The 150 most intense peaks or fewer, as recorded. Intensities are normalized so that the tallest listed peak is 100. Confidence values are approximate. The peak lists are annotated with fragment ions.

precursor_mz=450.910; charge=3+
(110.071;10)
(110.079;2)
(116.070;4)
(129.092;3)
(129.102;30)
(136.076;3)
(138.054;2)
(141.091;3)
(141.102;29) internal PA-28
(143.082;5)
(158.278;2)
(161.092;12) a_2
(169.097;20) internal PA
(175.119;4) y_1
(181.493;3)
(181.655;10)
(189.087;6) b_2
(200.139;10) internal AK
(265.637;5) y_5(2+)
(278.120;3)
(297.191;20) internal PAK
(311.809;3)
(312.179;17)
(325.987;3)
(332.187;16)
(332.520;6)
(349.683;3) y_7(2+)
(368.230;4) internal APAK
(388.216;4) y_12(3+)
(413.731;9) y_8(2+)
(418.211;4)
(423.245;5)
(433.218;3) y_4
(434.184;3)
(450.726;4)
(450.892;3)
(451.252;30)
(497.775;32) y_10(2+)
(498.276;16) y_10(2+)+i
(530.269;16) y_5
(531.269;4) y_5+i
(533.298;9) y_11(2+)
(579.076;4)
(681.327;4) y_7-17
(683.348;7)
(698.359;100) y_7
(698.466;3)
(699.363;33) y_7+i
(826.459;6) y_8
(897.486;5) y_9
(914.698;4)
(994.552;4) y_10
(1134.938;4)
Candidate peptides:
* TSPAPAKPAPNSGR (confidence 0.99)
Mods: none
Molecular formula: C57H95N19O19
Bond coverage: 9 of 13
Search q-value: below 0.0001
Protein's organism: Mycobacterium tuberculosis

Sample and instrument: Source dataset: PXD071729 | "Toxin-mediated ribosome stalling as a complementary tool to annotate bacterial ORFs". Sample organism: Mycobacterium tuberculosis H37Rv. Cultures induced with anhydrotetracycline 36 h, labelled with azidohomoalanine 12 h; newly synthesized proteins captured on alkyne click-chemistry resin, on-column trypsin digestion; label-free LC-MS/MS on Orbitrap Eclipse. Protease for the digest: trypsin. Spectrometer: Orbitrap Eclipse.